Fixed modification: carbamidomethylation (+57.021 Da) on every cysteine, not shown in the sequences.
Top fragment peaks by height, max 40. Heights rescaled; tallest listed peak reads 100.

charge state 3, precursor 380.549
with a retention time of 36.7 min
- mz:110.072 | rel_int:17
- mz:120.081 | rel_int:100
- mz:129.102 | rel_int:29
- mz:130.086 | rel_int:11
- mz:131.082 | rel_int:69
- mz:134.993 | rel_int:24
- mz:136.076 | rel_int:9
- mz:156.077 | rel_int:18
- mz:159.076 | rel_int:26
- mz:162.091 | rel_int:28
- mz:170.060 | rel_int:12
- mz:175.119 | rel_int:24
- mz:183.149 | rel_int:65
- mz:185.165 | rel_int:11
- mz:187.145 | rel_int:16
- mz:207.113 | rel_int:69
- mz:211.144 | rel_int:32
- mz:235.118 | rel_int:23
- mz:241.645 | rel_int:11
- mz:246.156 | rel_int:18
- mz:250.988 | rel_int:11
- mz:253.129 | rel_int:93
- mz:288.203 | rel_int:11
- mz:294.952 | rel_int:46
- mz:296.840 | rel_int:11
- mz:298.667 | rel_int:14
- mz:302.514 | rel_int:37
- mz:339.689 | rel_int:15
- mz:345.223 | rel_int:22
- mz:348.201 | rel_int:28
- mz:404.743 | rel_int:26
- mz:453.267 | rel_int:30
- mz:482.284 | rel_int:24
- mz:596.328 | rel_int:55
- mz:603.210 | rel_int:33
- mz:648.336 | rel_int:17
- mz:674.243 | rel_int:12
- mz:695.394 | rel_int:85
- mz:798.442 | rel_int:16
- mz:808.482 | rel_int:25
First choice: FSPIVNHVAR
Confidence in the match: 99%
Elemental formula: C52H82N16O13 | Calculated monoisotopic mass: 1138.6247 Da | Explained intensity: 57% | Bonds covered: 8 of 9 | Protein match: Copine-2 (CPNE2, Q96FN4) | Neutral mass: 1138.625 Da
Peaks accounted for: y1 at 175.119, y2 at 246.156, y3 at 345.223, y4 at 482.284, y4^2 at 241.645, y5 at 596.328, y5^2 at 298.667, y6 at 695.394, y6^2 at 348.201, y7 at 808.482, y7^2 at 404.743, y8^2 at 453.267, y8^3 at 302.514, y6-NH3^2 at 339.689, a2 at 207.113, internal-PI-CO at 183.149, internal-PI at 211.144, imm H at 110.072, imm F at 120.081

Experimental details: The material is from Homo sapiens. Fragmentation | HCD.